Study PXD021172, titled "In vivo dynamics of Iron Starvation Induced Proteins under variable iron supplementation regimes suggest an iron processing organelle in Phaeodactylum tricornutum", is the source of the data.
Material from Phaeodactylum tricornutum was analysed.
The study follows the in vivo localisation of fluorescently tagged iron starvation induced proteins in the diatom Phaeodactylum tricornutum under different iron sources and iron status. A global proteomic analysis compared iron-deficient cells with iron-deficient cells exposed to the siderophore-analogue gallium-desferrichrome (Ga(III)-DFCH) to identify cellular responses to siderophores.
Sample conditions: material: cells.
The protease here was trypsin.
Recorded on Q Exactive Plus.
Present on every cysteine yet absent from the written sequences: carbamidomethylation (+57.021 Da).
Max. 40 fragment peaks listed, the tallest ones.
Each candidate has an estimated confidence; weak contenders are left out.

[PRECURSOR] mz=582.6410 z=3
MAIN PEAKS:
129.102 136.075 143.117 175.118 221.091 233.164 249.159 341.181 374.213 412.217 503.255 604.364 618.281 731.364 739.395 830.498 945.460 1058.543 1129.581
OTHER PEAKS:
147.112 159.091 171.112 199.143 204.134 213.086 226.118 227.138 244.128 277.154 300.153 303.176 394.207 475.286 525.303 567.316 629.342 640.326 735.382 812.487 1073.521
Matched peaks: 175.12 is y1; 303.18 is y3; 503.26 is y5; 618.28 is y6; 731.36 is y7; 945.46 is y9; 1058.54 is y10; 1129.58 is y11; 629.34 is y12²⁺; 735.38 is y14²⁺; 277.15 is b2; 249.16 is a2; 213.09 is int PD; 244.13 is int DK; 300.15 is int AID; 341.18 is int PDK; 412.22 is int PDKA; 525.30 is int PDKAI; 640.33 is int PDKAID; 136.08 is immonium Y
Leading candidate: YLPDKAIDVLDEAGAR
Assignment confidence: very strong
Runners-up: -
Chemical formula: C77H124N20O26
Mass error: +0.9 ppm
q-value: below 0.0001
Source protein: ATP-dependent clp protease ATP-binding subunit (clpC, A0A6B9XNB8)
Species: Phaeodactylum tricornutum
Neutral mass: 1744.901 Da